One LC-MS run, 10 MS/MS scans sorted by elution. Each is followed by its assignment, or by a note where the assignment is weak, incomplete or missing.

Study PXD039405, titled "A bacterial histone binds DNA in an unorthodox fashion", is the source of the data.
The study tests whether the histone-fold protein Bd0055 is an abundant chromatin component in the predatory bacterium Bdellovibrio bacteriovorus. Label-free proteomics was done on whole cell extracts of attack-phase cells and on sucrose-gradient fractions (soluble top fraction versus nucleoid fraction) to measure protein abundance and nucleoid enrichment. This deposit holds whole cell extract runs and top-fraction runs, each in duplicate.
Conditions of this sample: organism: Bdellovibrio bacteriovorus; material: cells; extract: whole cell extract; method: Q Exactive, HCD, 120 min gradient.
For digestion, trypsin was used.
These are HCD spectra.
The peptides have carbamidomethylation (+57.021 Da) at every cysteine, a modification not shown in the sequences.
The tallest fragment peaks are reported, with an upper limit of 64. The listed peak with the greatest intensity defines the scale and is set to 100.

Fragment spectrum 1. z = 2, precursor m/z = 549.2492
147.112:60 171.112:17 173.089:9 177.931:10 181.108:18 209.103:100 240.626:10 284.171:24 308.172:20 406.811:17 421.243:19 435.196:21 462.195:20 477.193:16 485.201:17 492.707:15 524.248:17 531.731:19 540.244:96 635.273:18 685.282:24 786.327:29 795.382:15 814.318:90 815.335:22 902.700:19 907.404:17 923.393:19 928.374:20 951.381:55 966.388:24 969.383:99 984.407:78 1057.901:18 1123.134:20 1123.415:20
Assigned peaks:
mz,ion
147.11,y1
171.11,b2
284.17,y2
485.20,b4
492.71,y8(2+)
524.25,y4-H2O
540.24,parent-H2O(2+)
685.28,b6
786.33,a7
814.32,b7
951.38,b8
966.39,y8-H2O
984.41,y8
Leading candidate: LGYEAEEHK plus a sodium ion in place of a proton (+21.982 Da), site not determined
ID confidence: good
Protein match: Phenylalanine--tRNA ligase beta subunit (pheT, Q6MMJ1)

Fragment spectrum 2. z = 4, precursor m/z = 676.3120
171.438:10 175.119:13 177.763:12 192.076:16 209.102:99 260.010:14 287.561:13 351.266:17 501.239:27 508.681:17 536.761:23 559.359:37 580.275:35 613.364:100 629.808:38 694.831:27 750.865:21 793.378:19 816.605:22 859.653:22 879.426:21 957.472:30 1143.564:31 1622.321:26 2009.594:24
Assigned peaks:
mz,ion
175.12,y1
209.10,b2
501.24,y9(2+)
536.76,y10(2+)
580.28,y11(2+)
629.81,y12(2+)
750.87,y14(2+)
Leading candidate: AHDGTSTGTTN[Deamidated]SAIEVSAGQNHTTSTR
ID confidence: good
Intensity explained: 36% | Protein match: Putative YapH protein (yapH, Q6MNV0)

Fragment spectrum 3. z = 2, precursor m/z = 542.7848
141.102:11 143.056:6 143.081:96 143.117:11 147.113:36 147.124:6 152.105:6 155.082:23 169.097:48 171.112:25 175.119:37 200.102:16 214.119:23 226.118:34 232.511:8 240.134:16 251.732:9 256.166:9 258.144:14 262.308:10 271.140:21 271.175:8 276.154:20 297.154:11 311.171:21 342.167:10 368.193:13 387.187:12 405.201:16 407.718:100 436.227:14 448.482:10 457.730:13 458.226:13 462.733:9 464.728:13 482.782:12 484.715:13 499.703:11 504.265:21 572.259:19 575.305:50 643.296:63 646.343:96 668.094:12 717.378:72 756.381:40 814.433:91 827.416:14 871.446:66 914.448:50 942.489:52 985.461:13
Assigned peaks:
mz,ion
141.10,internal-PA-CO
143.08,b2
143.12,internal-AV-CO
147.11,y1
155.08,internal-GP
169.10,internal-PA
171.11,internal-AV
200.10,internal-AAG
214.12,b3
226.12,internal-AGP
240.13,internal-PAA
258.14,y2-H2O
271.14,b4
276.15,y2
297.15,internal-AAGP
311.17,internal-PAAA
368.19,b5
387.19,y3-H2O
405.20,y3
407.72,y8(2+)
436.23,y9(2+)
504.27,y4
575.31,y5
646.34,y6
717.38,y7
814.43,y8
871.45,y9
942.49,y10
Leading candidate: AAAGPAAAVEEK
ID confidence: firm
Intensity explained: 71% | Protein match: Large ribosomal subunit protein bL12 (rplL, Q6MJ06)

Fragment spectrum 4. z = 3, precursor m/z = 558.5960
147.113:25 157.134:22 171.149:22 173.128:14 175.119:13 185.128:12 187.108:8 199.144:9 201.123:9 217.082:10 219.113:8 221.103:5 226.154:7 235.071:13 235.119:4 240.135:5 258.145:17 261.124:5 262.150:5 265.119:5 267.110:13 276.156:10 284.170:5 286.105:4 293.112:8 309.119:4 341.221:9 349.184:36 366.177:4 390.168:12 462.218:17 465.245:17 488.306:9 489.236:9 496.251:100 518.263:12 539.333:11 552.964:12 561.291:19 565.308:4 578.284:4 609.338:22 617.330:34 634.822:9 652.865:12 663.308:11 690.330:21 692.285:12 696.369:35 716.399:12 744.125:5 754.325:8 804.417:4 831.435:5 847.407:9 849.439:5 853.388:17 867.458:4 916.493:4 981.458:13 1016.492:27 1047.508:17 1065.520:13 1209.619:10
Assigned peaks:
mz,ion
147.11,y1
157.13,a2
185.13,b2
258.15,y2-H2O
276.16,y2
462.22,y4
561.29,y5
690.33,y6
853.39,y7
981.46,y9
Leading candidate: AISEYQGAYEVDAEK as its M+1 isotope
ID confidence: tentative
Could also be: ALSEYQGAYEVDAEK as its M+1 isotope (tentative)
I/L variants: identical fragment masses.

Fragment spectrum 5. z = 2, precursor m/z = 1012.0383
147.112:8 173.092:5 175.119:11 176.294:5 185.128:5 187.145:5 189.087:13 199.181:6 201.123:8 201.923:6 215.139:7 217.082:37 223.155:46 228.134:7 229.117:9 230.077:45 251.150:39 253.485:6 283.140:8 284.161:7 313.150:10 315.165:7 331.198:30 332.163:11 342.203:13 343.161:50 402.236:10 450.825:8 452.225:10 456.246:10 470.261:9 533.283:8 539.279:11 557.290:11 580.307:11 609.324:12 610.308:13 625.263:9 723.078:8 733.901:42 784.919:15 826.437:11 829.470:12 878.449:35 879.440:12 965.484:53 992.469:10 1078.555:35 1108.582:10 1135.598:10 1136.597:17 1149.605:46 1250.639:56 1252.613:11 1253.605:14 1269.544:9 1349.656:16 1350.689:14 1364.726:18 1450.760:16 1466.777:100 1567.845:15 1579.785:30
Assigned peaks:
mz,ion
147.11,y1
230.08,b2
315.17,a3
331.20,y3
342.20,internal-N[Deamidated]LL
343.16,b3
402.24,y4
456.25,b4
539.28,b5-H2O
557.29,b5
733.90,y15(2+)
829.47,y8
1466.78,y15
1567.85,y16
Leading candidate: NN[Deamidated]LLTPGPDTGISLQVAPSK
ID confidence: tentative
Could also be: N[Deamidated]NLLTPGPDTGISLQVAPSK (tentative)
The site of the modification is ambiguous.

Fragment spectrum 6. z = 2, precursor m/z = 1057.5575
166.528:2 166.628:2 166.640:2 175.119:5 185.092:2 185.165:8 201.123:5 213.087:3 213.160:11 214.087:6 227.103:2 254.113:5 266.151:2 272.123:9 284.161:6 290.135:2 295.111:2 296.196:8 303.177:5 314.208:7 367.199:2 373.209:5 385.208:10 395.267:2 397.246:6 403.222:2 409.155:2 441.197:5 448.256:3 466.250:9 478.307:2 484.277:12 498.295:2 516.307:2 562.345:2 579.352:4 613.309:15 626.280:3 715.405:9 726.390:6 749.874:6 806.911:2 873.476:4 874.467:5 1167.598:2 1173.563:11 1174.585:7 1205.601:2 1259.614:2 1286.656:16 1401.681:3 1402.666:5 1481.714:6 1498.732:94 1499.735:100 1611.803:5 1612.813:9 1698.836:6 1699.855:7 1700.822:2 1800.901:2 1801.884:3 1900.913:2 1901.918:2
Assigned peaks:
mz,ion
175.12,y1
185.09,internal-PD-CO
185.17,a2
201.12,internal-VT
213.09,internal-PD
213.16,b2
272.12,internal-TTS-H2O
290.14,internal-TTS
296.20,b3-H2O
303.18,y2
314.21,b3
397.25,b4-H2O
403.22,internal-TTSL
441.20,internal-PDLD
484.28,b5-H2O
613.31,y4
626.28,internal-PDLDGQ
726.39,y5
749.87,y12(2+)
873.48,y6
1173.56,y9
1286.66,y10
1401.68,y11
1481.71,y12-NH3
1498.73,y12
1499.74,y12 M+1
1611.80,y13
1612.81,y13 M+1
1698.84,y14
1900.91,y16
1901.92,y16 M+1
Leading candidate: IVTTSLPDLDGQFIFYQR as its M+1 isotope
ID confidence: firm
Intensity explained: 75% | Protein match: Lipoprotein releasing system transmembrane protein (Bd1774, Q6MM69)

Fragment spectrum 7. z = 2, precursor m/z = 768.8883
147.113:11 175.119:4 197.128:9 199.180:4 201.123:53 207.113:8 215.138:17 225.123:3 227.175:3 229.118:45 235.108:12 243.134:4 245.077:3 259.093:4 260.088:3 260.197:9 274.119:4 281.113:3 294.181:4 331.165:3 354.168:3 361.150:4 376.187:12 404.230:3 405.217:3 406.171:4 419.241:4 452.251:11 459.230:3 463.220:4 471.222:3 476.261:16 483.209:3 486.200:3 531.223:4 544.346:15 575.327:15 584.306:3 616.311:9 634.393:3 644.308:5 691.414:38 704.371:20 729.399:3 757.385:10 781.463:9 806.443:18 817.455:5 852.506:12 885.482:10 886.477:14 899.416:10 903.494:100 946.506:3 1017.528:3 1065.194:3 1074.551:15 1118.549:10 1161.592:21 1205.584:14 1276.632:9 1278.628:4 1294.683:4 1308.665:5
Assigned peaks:
mz,ion
147.11,y1
199.18,internal-LL-CO
201.12,a2
207.11,internal-FS-CO
227.18,internal-LL
229.12,b2
235.11,internal-FS
260.20,y2
376.19,b3
405.22,internal-LFSG
406.17,internal-FSGN
452.25,y8(2+)
463.22,b4
531.22,internal-PN[Deamidated]FGN
544.35,y5
644.31,internal-PN[Deamidated]FGNL
691.41,y6
806.44,y7
903.49,y8
1017.53,y9
1074.55,y10
1161.59,y11
1308.67,y12
Leading candidate: DLFSGNPN[Deamidated]FGNLLK
ID confidence: firm
Intensity explained: 60% | Protein match: Acyl-coenzyme A dehydrogenase (B9G79_08260, A0A1Z3N7Y6)

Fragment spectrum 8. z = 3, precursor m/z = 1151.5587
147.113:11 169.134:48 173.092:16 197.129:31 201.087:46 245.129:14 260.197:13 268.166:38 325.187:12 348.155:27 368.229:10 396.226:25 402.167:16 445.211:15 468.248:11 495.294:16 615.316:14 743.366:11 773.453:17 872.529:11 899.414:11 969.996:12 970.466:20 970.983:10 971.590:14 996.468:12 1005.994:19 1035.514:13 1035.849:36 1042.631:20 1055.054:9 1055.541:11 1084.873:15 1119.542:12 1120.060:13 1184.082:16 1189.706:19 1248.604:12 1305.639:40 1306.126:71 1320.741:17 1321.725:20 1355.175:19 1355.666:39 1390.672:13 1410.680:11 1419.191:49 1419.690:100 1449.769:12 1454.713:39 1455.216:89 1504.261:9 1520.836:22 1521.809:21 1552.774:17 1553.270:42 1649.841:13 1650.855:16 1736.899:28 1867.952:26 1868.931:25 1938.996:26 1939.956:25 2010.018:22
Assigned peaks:
mz,ion
147.11,y1
169.13,internal-PV-CO
173.09,a2
197.13,internal-PV
201.09,b2
245.13,internal-FP
260.20,y2
268.17,internal-PVA
325.19,internal-PVAG
348.16,b3
396.23,internal-PVAGA
445.21,b4
495.29,internal-PVAGAV
615.32,b6
743.37,b8
773.45,y6
872.53,y7
970.00,y17(2+)
971.59,y8
1035.85,y29(3+)
1042.63,y9
1055.05,y19(2+)
1084.87,y30(3+)
1119.54,y20(2+)
1184.08,y21(2+)
1189.71,y10
1248.60,y22(2+)
1306.13,y23(2+)
1320.74,y11
1355.67,y24(2+)
1410.68,y26-H2O(2+)
1419.69,y26(2+)
1449.77,y12
1455.22,y27(2+)
1520.84,y13
1553.27,y29(2+)
1649.84,y14
1650.86,y14 M+1
1736.90,y15
1867.95,y16
1939.00,y17
2010.02,y18
Leading candidate: AEFPVAGAVN[Deamidated]EEEVAAMSEAEMFAVVREEVLK
ID confidence: good
Could also be: AEFPVAGAVNEEEVAAMSEAEMFAVVREEVLK as its M+1 isotope (speculative)
The 1 Da shift has two readings: isotope or deamidation.
Intensity explained: 72% | Protein match: Pyruvate dehydrogenase E1 component (B9G79_16325, A0A1Z3NC53)

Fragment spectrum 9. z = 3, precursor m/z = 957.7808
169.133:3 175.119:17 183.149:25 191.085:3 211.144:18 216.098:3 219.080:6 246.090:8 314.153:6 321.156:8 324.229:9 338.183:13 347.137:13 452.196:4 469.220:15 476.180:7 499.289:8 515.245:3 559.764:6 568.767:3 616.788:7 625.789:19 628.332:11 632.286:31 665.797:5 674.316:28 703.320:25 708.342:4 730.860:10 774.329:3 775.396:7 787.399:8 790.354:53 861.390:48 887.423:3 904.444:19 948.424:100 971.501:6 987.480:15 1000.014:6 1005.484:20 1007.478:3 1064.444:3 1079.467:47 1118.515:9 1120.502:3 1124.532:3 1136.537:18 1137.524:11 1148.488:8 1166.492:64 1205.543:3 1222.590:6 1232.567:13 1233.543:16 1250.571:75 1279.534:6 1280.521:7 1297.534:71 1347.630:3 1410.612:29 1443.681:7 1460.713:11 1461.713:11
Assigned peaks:
mz,ion
175.12,y1
183.15,internal-PL-CO
191.09,internal-MS-CO
211.14,internal-PL
216.10,internal-SQ
219.08,internal-MS
246.09,internal-MN
321.16,y2-NH3
324.23,internal-PLI
338.18,y2
347.14,internal-TMN
452.20,y3-NH3
469.22,y3
476.18,internal-ETMN
499.29,b5
628.33,b6
632.29,y4
703.32,y5
775.40,b7
790.35,y6
861.39,y7
887.42,b8-NH3
904.44,b8
948.42,y8
987.48,b9-H2O
1005.48,b9
1079.47,y9
1118.52,b10-H2O
1136.54,b10
1148.49,y10-H2O
1166.49,y10
1232.57,b11-H2O
1233.54,b11-NH3
1250.57,b11
1279.53,y11-H2O
1280.52,y11-NH3
1297.53,y11
1347.63,b12
1410.61,y12
1443.68,b13-NH3
1460.71,b13
1461.71,b13 M+1
Leading candidate: IGISQEFETMNPLIMSMSASAYMYR as its M+1 isotope
ID confidence: firm
Intensity explained: 85% | Protein match: ABC transporter substrate-binding protein (B9G79_08215, A0A1Z3N7X4)

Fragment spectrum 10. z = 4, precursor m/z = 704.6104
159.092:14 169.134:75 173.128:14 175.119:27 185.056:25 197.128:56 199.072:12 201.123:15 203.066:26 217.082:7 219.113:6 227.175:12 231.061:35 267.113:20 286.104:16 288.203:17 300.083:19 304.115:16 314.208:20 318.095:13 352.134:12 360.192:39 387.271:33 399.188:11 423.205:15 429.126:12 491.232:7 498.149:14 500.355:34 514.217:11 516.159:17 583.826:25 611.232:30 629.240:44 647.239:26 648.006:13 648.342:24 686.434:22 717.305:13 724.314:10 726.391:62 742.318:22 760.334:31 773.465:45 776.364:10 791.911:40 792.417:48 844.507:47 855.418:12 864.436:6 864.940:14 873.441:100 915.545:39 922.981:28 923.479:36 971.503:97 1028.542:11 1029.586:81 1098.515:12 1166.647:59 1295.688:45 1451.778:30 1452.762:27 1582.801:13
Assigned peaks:
mz,ion
159.09,immonium W
169.13,internal-PV-CO
173.13,internal-SL-CO
175.12,y1
197.13,internal-PV
199.07,internal-SE-H2O
201.12,internal-SL
203.07,a2
217.08,internal-SE
227.18,internal-LL
231.06,b2
286.10,internal-SES-H2O
288.20,y2
300.08,b3-H2O
304.12,internal-SES
314.21,internal-SLL
318.10,b3
352.13,internal-YMG
360.19,internal-PVY
387.27,y3
429.13,b4-H2O
491.23,internal-PVYM
500.36,y4
516.16,b5-H2O
583.83,y10(2+)
629.24,b6-H2O
648.01,y17(3+)
648.34,y11(2+)
686.43,y5
726.39,y13(2+)
742.32,b7-H2O
760.33,b7
773.47,y6
791.91,y14(2+)
792.42,y14(2+) M+1
844.51,y7
855.42,b8-H2O
864.44,y15-H2O(2+)
864.94,y15-NH3(2+)
873.44,y15(2+)
915.55,y8
922.98,y16(2+)
923.48,y16(2+) M+1
971.50,y17(2+)
1029.59,y9
1166.65,y10
1295.69,y11
1451.78,y13
1582.80,y14
Leading candidate: DDSESLLLPVYMGVEHNAASWLVLR as its M+1 isotope
ID confidence: firm
Intensity explained: 86% | Protein match: Major outer membrane protein (Bd0427, Q6MQN4)